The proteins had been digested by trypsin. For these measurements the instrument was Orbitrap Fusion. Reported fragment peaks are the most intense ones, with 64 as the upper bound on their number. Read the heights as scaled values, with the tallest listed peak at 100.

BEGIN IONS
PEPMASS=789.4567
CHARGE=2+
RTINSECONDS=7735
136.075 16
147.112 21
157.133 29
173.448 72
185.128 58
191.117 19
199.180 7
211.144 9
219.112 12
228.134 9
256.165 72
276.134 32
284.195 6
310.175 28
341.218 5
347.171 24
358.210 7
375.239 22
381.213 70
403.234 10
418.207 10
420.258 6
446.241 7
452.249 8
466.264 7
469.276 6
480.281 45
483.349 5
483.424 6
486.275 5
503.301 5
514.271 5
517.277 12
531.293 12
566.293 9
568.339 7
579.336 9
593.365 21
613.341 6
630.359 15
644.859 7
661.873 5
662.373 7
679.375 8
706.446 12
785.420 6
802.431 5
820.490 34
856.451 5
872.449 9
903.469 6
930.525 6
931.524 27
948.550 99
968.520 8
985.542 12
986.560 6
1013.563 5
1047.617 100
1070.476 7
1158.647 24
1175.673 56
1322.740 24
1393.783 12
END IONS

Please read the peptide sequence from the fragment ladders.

In neutral form, the 2+ precursor at m/z 789.4567 has a mass of 1576.899 Da.

y series, read from the C-terminus, beginning at water plus a proton (19.018):
y1 147.112: +128.094 = K
y2 310.175: +163.063 = Y
y3 381.213: +71.038 = A
y4 480.281: +99.068 = V
y5 593.365: +113.084 = L/I
y6 706.446: +113.081 = L/I
y7 820.490: +114.044 = N
y8 948.550: +128.060 = Q
y9 1047.617: +99.067 = V
y10 1175.673: +128.056 = Q
y11 1322.740: +147.067 = F
y12 1393.783: +71.043 = A
MH+ minus the last y ion: 184.12 = a mass that would fit A + L/I

b series, reading in from the N-terminus, initial value a proton (1.007):
b2 185.128: +184.121 = a mass that would fit A + L/I
b3 256.165: +71.037 = A
b4 403.234: +147.069 = F
b5 531.293: +128.059 = Q
b6 630.359: +99.066 = V
b(n) 985.542: +355.183 = unidentified residues

These singly charged ions give only part of the sequence: <184.121>AFQVQNLLVAYK. I and L are not distinguished.

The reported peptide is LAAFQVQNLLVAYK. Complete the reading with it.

184.121 = LA (calculated 184.121)
The whole peptide comes to 1576.898 Da, against 1576.899 measured.

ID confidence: high
Matched peaks:
- immonium Y, 136.075
- y1, 147.112
- a2, 157.133
- b2, 185.128
- int AF-CO, 191.117
- int AF, 219.112
- int QV, 228.134
- b3, 256.165
- int FQ, 276.134
- int LVA, 284.195
- y2, 310.175
- int NLL, 341.218
- int AFQ, 347.171
- a4, 375.239
- y3, 381.213
- b4, 403.234
- int AAFQ, 418.207
- int AFQV, 446.241
- y8-NH3 2+, 466.264
- int QNLL, 469.276
- y4, 480.281
- b5, 531.293
- y5, 593.365
- b6, 630.359
- y11 2+, 661.873
- y11 2+ isotope, 662.373
- y6, 706.446
- y7, 820.490
- y8-NH3, 931.524
- y8, 948.550
- b9-NH3, 968.520
- b9, 985.542
- y9, 1047.617
- y10-NH3, 1158.647
- y10, 1175.673
- y11, 1322.740
- y12, 1393.783